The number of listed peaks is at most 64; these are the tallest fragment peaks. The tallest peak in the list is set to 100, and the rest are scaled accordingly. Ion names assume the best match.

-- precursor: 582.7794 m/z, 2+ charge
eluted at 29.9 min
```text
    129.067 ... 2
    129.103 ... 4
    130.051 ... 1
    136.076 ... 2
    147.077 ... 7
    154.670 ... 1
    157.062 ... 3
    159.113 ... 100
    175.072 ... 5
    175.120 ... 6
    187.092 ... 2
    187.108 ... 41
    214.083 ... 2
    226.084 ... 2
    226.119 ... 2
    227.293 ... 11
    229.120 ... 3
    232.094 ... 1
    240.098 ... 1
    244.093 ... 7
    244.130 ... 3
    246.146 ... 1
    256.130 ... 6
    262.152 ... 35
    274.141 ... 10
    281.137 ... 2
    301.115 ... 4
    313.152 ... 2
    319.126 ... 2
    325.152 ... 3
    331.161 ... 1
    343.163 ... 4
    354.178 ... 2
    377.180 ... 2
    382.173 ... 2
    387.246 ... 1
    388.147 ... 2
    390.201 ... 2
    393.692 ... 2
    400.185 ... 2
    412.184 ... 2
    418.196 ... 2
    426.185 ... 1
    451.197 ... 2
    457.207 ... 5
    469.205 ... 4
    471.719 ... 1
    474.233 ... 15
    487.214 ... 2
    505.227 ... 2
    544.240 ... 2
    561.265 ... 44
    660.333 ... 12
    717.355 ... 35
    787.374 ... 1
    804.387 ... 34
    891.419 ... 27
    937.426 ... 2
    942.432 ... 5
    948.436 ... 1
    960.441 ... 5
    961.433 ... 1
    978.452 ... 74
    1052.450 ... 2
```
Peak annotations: 147.077 -> int. SS-CO, 157.062 -> int. SS-H2O, 159.113 -> a_2+, 175.072 -> int. SS, 175.120 -> y_1+, 187.108 -> b_2+, 214.083 -> int. SSG-H2O, 226.119 -> int. SGV-H2O, 232.094 -> int. SSG, 244.130 -> int. SGV, 246.146 -> a_3+, 256.130 -> b_3-H2O+, 262.152 -> y_2+, 274.141 -> b_3+, 319.126 -> int. SSSG, 331.161 -> int. SSGV, 343.163 -> b_4-H2O+, 377.180 -> y_3+, 393.692 -> y_8-H2O++, 457.207 -> y_4-NH3+, 474.233 -> y_4+, 487.214 -> b_6-H2O+, 505.227 -> b_6+, 544.240 -> y_5-NH3+, 561.265 -> y_5+, 660.333 -> y_6+, 717.355 -> y_7+, 804.387 -> y_8+, 891.419 -> y_9+, 960.441 -> y_10-H2O+, 961.433 -> y_10-NH3+, 978.452 -> y_10+
Likeliest peptide: SVSSSGVSPDSR (confidence 0.99)
Mods: none
Molecular formula: C45H77N15O21
Precursor error: +2.1 ppm
Explained intensity: 85%
Bonds covered: 10 of 11
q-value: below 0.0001
Order not shown by the fragments: S1-V2

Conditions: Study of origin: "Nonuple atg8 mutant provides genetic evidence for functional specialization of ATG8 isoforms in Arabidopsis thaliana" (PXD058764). Species: Arabidopsis thaliana. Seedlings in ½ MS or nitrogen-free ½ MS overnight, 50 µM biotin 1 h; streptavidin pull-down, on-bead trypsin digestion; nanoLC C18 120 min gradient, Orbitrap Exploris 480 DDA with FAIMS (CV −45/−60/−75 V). Digestion enzyme: trypsin. Acquisition: HCD on Orbitrap Exploris 480.